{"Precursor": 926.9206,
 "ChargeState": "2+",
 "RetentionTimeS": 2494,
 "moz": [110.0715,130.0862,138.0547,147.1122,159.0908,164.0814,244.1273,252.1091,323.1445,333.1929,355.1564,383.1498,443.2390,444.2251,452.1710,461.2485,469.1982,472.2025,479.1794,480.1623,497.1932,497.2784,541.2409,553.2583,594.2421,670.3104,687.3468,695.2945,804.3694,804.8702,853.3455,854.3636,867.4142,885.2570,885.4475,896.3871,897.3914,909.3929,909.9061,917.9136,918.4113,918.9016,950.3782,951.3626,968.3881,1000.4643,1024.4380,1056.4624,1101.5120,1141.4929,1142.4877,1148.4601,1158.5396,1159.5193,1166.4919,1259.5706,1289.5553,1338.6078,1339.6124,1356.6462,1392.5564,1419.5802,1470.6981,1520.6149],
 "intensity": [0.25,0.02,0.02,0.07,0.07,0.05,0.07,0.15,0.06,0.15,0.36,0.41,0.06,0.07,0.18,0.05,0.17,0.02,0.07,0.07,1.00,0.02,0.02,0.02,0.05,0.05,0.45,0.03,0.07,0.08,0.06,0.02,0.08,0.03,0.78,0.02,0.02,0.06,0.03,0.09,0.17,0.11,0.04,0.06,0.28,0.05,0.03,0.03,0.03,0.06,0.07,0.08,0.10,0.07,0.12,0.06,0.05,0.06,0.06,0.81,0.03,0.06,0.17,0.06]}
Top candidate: ACAHNPTGTDPTPEQWK
Confidence: 99%
Not ruled out: n/a
Mods: none
Elemental formula: C79H117N23O27S
Precursor mass error: +3.0 ppm
Bonds covered: 12 of 16
Stretches of unproven order: A1-A3, P11-T12, P13-E14
Fragment assignments: 110.07 is imm. H; 130.09 is y1-NH3; 147.11 is y1; 159.09 is imm. W; 252.11 is internal HN; 323.14 is internal AHN; 333.19 is y2; 355.16 is a4; 383.15 is b4; 443.24 is y3-H2O; 444.23 is y3-NH3; 461.25 is y3; 469.20 is a5; 472.20 is internal PTGTD; 479.18 is b5-H2O; 480.16 is b5-NH3; 497.19 is b5; 541.24 is internal PEQW; 553.26 is internal PTPEQ; 594.24 is b6; 670.31 is y5-NH3; 687.35 is y5; 695.29 is b7; 804.37 is y14++; 804.87 is y14++ M+1; 853.35 is b9; 885.45 is y7; 917.91 is prec-H2O++; 918.41 is prec-NH3++; 950.38 is b10-H2O; 951.36 is b10-NH3; 968.39 is b10; 1000.46 is y8; 1101.51 is y9; 1148.46 is b12-H2O; 1158.54 is y10; 1166.49 is b12; 1259.57 is y11; 1338.61 is y12-H2O; 1339.61 is y12-NH3; 1356.65 is y12; 1470.70 is y13; 1520.61 is b15

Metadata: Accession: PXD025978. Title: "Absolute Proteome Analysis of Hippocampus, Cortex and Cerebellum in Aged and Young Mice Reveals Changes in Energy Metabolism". In terms of species, the sample is from Mus musculus. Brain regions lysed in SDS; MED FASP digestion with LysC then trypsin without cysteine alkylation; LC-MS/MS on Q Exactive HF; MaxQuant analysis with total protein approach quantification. Conditions of this sample: strain: C57BL/10J; extract: SDS lysate, MED FASP LysC and trypsin digest. Proteolysis: trypsin. The mass spectrometer used was Q Exactive HF, with HCD as the fragmentation method.